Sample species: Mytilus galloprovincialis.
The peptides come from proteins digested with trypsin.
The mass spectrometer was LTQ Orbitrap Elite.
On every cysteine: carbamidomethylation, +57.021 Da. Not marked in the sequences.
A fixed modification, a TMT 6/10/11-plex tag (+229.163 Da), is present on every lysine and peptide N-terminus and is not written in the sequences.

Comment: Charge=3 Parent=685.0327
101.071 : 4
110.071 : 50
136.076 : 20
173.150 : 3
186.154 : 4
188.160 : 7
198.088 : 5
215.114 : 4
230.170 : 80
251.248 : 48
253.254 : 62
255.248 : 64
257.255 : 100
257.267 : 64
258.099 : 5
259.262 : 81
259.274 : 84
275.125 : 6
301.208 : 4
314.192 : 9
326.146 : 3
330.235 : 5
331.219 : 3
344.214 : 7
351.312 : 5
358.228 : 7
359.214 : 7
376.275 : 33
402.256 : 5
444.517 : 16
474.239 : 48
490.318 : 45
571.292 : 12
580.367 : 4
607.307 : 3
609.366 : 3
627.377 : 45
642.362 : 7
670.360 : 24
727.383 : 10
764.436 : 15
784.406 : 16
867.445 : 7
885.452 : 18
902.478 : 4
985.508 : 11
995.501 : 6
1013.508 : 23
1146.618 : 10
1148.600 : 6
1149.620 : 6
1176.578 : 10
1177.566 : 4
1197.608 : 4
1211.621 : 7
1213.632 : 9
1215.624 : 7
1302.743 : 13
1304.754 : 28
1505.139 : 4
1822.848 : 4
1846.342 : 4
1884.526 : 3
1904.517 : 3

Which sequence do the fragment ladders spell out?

The precursor appears at m/z 685.0327 with charge 3+; its neutral mass is 2052.076 Da.

The y ladder begins at 19.018 (water plus a proton) and is read from the C-terminus:
y1 376.275: +357.257 = K(+229.16)
y2 490.318: +114.043 = N
y3 627.377: +137.059 = H
y4 764.436: +137.059 = H
From the last y ion up to MH+: 1288.65 = a gap, left open

The b-ion series, read from the N-terminus, with a start of 1.007 (one proton):
b1 359.214: +358.207 = E with the terminal +229.16
b2 474.239: +115.025 = D
b3 571.292: +97.053 = P
b4 670.360: +99.068 = V
b5 727.383: +57.023 = G
b6 784.406: +57.023 = G
b7 885.452: +101.046 = T
b8 1013.508: +128.056 = Q
b9 1176.578: +163.070 = Y

Given the precursor mass, the b ion at 1176.578 and the y ion at 764.436 break bonds that are 113.08 apart: L/I

It matches EDPVGGTQYIHHNK, which is 2052.079 Da by calculation. The masses do not tell L from I, so that choice is not read from the ladders.

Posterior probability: 99%
Fragment matches: 230.170 [cleaved tag], 110.071 [immonium H], 474.239 [b_2], 490.318 [y_2], 627.377 [y_3], 376.275 [y_1], 670.360 [b_4], 1013.508 [b_8], 136.076 [immonium Y], 885.452 [b_7], 784.406 [b_6], 764.436 [y_4], 571.292 [b_3], 985.508 [a_8], 727.383 [b_5], 1176.578 [b_9], 314.192 [y_3 2+], 642.362 [a_4], 359.214 [b_1], 867.445 [b_7-H2O], 995.501 [b_8-H2O], 101.071 [immonium Q], 331.219 [a_1], 609.366 [y_3-H2O]